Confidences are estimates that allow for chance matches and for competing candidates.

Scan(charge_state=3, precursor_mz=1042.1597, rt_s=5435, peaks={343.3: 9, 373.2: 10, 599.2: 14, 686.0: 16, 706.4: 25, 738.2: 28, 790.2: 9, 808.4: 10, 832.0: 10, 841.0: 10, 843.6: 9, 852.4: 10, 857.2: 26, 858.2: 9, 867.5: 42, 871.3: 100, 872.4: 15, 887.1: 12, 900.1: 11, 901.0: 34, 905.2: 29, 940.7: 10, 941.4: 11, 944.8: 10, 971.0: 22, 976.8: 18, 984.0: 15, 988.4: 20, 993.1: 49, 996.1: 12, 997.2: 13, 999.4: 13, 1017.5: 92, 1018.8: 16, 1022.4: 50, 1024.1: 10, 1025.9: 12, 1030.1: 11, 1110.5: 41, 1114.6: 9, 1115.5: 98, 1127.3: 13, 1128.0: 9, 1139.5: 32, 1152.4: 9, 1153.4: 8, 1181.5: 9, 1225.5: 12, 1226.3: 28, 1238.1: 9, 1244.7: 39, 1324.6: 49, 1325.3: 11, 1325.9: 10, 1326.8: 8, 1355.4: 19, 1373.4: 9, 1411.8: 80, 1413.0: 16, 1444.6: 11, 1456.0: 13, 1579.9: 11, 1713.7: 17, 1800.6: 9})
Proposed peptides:
1. (+229.16)-LPSSSGLPAADVSPATAEEPLS(+79.97)PST(+79.97)PTR	uncertain
2. (+229.16)-LPSSSGLPAADVSPATAEEPLS(+79.97)PS(+79.97)TPTR	outside chance
3. (+229.16)-LPSSSGLPAADVSPATAEEPLS(+79.97)PSTPT(+79.97)R	outside chance
Same sequence; the site is what is uncertain.
Protein match: Zinc finger ZZ-type and EF-hand domain-containing protein 1 (ZZEF1, O43149)
Organism: Homo sapiens
Fragment matches for the leading candidate: 871.3 is b7, 1115.5 is y9, 1017.5 is y9-H3PO4, 1411.8 is b13, 1324.6 is b12, 867.5 is b17-H2O^2+, 1110.5 is b10 or b21^2+, 1244.7 is y10, 901.0 is y16^2+, 905.2 is y7, 738.2 is y6, 857.2 is y15^2+, 1355.4 is y11-H2O, 1713.7 is y15, 1413.0 is b13 isotope, 872.4 is b7 isotope, 1127.3 is y21^2+, 1225.5 is b11, 941.4 is b18^2+ or y17-H2O^2+, 1579.9 is b15, 1030.1 is y20-H3PO4^2+, 1444.6 is y12, 373.2 is y3, 841.0 is b16^2+, 832.0 is b16-H2O^2+, 1800.6 is y16, 1373.4 is y11, 343.3 is b1

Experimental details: The specimen is from Homo sapiens. The sample: strain: HEK293T; material: cells; extract: phosphopeptide enrichment (Fe-NTA); fraction: 5. Peptides were generated by digestion with trypsin. MS instrument: Orbitrap Fusion Lumos | fragmentation: CID. Fragment tolerance: 0.5 m/z.